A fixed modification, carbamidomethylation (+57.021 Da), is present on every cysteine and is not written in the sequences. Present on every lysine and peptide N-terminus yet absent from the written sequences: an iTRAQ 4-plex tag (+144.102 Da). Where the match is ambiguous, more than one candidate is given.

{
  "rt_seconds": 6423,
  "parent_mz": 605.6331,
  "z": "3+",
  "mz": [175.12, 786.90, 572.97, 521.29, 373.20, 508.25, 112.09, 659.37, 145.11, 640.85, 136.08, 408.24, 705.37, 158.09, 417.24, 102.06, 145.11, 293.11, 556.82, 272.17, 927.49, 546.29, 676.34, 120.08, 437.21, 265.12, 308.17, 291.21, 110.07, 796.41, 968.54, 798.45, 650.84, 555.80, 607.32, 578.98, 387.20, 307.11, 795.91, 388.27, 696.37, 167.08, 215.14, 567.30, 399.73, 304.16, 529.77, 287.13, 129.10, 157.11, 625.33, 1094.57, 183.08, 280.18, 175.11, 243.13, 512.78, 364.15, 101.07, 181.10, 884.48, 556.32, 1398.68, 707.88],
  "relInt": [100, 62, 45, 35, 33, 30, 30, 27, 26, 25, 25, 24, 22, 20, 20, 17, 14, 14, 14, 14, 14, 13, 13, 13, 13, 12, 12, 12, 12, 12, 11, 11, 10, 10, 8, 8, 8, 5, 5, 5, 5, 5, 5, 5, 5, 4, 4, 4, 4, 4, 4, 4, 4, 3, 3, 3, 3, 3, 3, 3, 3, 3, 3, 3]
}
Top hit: YEAVS[Phospho]PERLELER
Match confidence: near certain
Calculated mass: 1813.8733 Da; Precursor error: +2.3 ppm; Intensity explained: 66%; Backbone bonds with an ion: 11 of 12; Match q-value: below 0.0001; Protein's organism: Mus musculus
Ion assignments: 175.12 (y1), 304.16 (y2), 417.24 (y3), 546.29 (y4), 659.37 (y5), 408.24 (y6++), 521.29 (y8++), 308.17 (b1), 437.21 (b2), 508.25 (b3), 607.32 (b4), 157.11 (y1-H2O), 158.09 (y1-NH3), 287.13 (y2-NH3), 798.45 (y6-NH3), 399.73 (y6-NH3++), 927.49 (y7-NH3), 512.78 (y8-NH3++), 555.80 (y9-H3PO4++), 640.85 (y11-H3PO4++), 705.37 (y12-H3PO4++), 676.34 (b5-H3PO4), 529.77 (b8-H3PO4++), 650.84 (b10-H3PO4++), 280.18 (a1), 572.97 (p-H3PO4+++), 215.14 (int. LE-CO), 243.13 (int. LE), 625.33 (int. PERLE), 102.06 (immonium E), 112.09 (immonium R-NH3), 136.08 (immonium Y), 145.11 (intact tag)

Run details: Sample: Mus musculus. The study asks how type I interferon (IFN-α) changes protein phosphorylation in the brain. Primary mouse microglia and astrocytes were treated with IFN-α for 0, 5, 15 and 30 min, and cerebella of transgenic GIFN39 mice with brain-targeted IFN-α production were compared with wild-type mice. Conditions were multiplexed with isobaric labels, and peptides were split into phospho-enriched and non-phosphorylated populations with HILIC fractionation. Sample details: material: primary astrocytes; extract: singly phosphorylated peptides; fraction: 2. The protease used was trypsin. Acquired on Q Exactive.